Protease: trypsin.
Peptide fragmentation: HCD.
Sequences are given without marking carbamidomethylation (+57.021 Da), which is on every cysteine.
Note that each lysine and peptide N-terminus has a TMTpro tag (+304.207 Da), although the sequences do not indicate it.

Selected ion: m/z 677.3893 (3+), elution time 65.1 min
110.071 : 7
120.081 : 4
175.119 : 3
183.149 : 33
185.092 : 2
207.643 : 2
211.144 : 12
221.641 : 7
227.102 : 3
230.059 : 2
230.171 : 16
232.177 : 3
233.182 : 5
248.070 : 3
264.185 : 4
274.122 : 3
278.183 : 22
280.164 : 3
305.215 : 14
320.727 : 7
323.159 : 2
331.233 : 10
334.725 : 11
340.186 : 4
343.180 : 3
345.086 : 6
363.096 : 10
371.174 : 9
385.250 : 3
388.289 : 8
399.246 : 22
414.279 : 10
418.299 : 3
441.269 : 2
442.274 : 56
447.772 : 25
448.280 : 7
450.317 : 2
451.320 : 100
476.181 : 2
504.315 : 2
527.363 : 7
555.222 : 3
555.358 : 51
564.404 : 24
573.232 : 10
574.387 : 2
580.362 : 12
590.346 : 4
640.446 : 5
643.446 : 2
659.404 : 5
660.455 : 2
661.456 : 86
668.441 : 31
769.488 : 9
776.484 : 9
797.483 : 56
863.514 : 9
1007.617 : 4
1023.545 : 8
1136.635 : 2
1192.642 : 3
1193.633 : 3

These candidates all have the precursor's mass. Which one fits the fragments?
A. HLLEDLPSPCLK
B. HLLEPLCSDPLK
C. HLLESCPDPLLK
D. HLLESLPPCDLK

HLLEPLCSDPLK, choice B. Matched b and y ions per candidate: 10 for A, 19 for B, 10 for C and 10 for D.

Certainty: near certain
Ion assignments:
451.320	y1
564.404	y2
661.456	y3
331.233	y3++
776.484	y4
863.514	y5
1023.545	y6
1136.635	y7
442.274	b1
221.641	b1++
555.358	b2
278.183	b2++
668.441	b3
334.725	b3++
797.483	b4
399.246	b4++
447.772	b5++
1007.617	b6
504.315	b6++
643.446	y3-H2O
414.279	a1
527.363	a2
640.446	a3
769.488	a4
183.149	internal PL-CO
211.144	internal PL
227.102	internal EP
230.059	internal CS-H2O
248.070	internal CS
274.122	internal LC
340.186	internal LEP
345.086	internal CSD-H2O
363.096	internal CSD
371.174	internal PLC
476.181	internal LCSD
573.232	internal PLCSD
110.071	imm(H)
305.215	tag ion